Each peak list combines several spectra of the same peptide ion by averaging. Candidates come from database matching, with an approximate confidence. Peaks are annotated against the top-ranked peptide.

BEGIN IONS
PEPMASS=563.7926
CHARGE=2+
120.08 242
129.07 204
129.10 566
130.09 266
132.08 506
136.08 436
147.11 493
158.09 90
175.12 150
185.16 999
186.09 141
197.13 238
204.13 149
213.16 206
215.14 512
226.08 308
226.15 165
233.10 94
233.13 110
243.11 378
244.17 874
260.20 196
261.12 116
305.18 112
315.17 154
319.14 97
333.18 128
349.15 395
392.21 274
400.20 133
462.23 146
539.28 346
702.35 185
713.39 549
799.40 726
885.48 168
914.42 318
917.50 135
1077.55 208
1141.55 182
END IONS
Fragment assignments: 147.11 (y1 +K) | 305.18 (y3 +GT) | 392.21 (y4 +S) | 539.28 (y5 +F) | 702.35 (y6 +Y) | 799.40 (y7 +P) | 400.20 (y7++) | 914.42 (y8 +D) | 213.16 (b2 +VI) | 129.10 (y1-H2O) | 130.09 (y1-NH3) | 185.16 (a2) | 233.13 (PY-CO internal) | 261.12 (PY internal) | 120.08 (imm. F) | 136.08 (imm. Y)
Candidate: VIDPYFSGTK
Chance of being right: 0.99
Mods: none; Theoretical neutral mass: 1125.5706 Da; Matched intensity: 47%; Bonds covered: 7 of 9; Source protein: Glycerol kinase (glpK, P0A6F3); Species: Escherichia coli

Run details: The specimen is from Escherichia coli. Frag. method: HCD.